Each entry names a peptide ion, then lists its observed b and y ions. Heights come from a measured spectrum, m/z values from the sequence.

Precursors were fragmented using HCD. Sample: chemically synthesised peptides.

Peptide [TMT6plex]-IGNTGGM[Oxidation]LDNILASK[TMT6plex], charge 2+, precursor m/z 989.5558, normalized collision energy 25
343.254  250 [b1]; 376.276  250 [y1]; 463.308  500 [y2]; 534.345  500 [y3]; 647.429  250 [y4]; 874.556  999 [y6]
1104.556  749 [b9]

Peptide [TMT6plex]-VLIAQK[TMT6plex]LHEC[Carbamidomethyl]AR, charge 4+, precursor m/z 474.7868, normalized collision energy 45
175.119  360 [y1]; 246.156  50 [y2]; 329.239  809 [b1]; 336.648  80 [y5++]; 406.187  240 [y3]; 442.323  999 [b2]
535.229  350 [y4]; 555.407  480 [b3]; 556.384  250 [b6++]; 571.819  30 [y7++]; 612.926  30 [b7++]; 626.444  220 [b4]
635.848  20 [y8++]; 671.367  40 [y9++]; 672.288  220 [y5]; 754.502  70 [b5]; 785.372  80 [y6]

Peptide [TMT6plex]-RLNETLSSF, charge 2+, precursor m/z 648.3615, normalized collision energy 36
166.086  789 [y1]; 253.118  609 [y2]; 340.150  80 [y3]; 371.724  480 [b4++]; 422.248  999 [b5++]; 478.790  779 [b6++]
499.355  30 [b2]; 522.306  879 [b7++]; 565.822  390 [b8++]; 613.398  80 [b3]; 742.441  230 [b4]; 843.489  400 [b5]
956.573  250 [b6]; 1043.605  180 [b7]; 1130.637  50 [b8]

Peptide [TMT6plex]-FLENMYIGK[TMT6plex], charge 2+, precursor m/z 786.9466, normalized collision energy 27
376.276  290 [y1]; 377.239  719 [b1]; 433.297  999 [y2]; 490.323  509 [b2]; 546.381  470 [y3]; 619.365  589 [b3]
709.445  460 [y4]; 733.408  390 [b4]; 840.485  240 [y5]; 864.449  360 [b5]; 954.528  420 [y6]; 1027.512  320 [b6]
1083.571  240 [y7]; 1140.596  310 [b7]; 1196.655  250 [y8]; 1197.618  150 [b8]

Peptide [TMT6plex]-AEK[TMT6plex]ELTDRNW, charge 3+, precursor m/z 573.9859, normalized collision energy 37
205.097  50 [y1]; 301.207  110 [b1]; 319.140  40 [y2]; 394.258  90 [b3++]; 430.250  130 [b2]; 458.779  340 [b4++]
475.241  410 [y3]; 515.321  240 [b5++]; 565.845  160 [b6++]; 623.358  999 [b7++]; 645.854  130 [y8++]; 691.316  70 [y5]
701.409  40 [b8++]; 710.375  100 [y9++]; 758.430  30 [b9++]; 804.400  170 [y6]; 933.442  70 [y7]

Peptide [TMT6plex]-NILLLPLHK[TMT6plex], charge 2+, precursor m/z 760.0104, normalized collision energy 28
344.213  150 [b1]; 376.276  300 [y1]; 457.297  220 [b2]; 513.335  140 [y2]; 570.381  240 [b3]; 588.408  20 [y8++]
626.419  30 [y3]; 683.465  460 [b4]; 723.471  999 [y4]; 796.549  709 [b5]; 836.556  250 [y5]; 949.640  130 [y6]
1006.686  40 [b7]; 1062.724  130 [y7]; 1143.745  50 [b8]; 1175.808  30 [y8]

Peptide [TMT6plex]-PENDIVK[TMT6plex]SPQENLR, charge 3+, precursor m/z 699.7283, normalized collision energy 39
175.119  639 [y1]; 288.203  90 [y2]; 402.246  529 [y3]; 456.266  270 [b2]; 531.289  50 [y4]; 600.849  160 [y8++]
627.877  370 [b7++]; 650.383  120 [y9++]; 671.393  320 [b8++]; 685.335  999 [b4]; 706.925  539 [y10++]; 756.400  330 [y6]
764.438  50 [y11++]; 783.948  130 [b10++]; 798.419  210 [b5]; 821.460  110 [y12++]; 843.432  290 [y7]; 848.470  100 [b11++]
897.488  160 [b6]; 905.491  80 [b12++]; 962.033  210 [b13++]; 1200.690  30 [y8]; 1299.758  50 [y9]

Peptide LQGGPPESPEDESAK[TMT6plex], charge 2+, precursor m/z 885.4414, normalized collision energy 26
242.150  60 [b2]; 299.171  20 [b3]; 356.193  30 [b4]; 376.276  60 [y1]; 447.313  30 [y2]; 453.246  20 [b5]
502.759  10 [y7++]; 534.345  60 [y3]; 659.322  20 [y10++]; 663.387  60 [y4]; 679.341  90 [b7]; 707.849  999 [y11++]
736.359  150 [y12++]; 764.870  340 [y13++]; 766.373  110 [b8]; 778.414  40 [y5]; 828.899  60 [y14++]; 907.457  10 [y6]
992.468  10 [b10]; 1004.510  450 [y7]; 1091.542  260 [y8]; 1220.584  30 [y9]; 1317.637  140 [y10]; 1414.690  50 [y11]
1471.711  10 [y12]; 1528.733  70 [y13]

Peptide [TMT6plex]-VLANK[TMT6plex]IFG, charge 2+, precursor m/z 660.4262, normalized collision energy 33
223.108  20 [y2]; 329.239  549 [b1]; 442.323  260 [b2]; 492.834  460 [b5++]; 513.360  170 [b3]; 549.376  999 [b6++]
622.910  669 [b7++]; 627.403  80 [b4]; 693.450  70 [y4]; 807.493  150 [y5]; 878.530  220 [y6]; 991.614  360 [y7]

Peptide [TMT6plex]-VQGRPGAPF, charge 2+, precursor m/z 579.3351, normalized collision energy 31
166.086  20 [y1]; 263.139  999 [y2]; 329.239  330 [b1]; 334.176  40 [y3]; 335.714  180 [b4++]; 412.751  70 [b6++]
448.269  320 [b7++]; 457.297  150 [b2]; 488.250  230 [y5]; 496.796  200 [b8++]; 514.319  40 [b3]; 670.420  220 [b4]
701.373  200 [y7]; 829.432  569 [y8]; 895.531  110 [b7]

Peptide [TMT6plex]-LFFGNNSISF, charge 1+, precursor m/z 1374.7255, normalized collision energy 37
253.118  20 [y2]; 343.254  999 [b1]; 490.323  929 [b2]; 637.391  380 [b3]; 694.413  250 [b4]; 808.456  310 [b5]
922.498  370 [b6]; 1009.530  240 [b7]; 1122.615  30 [b8]; 1209.646  10 [b9]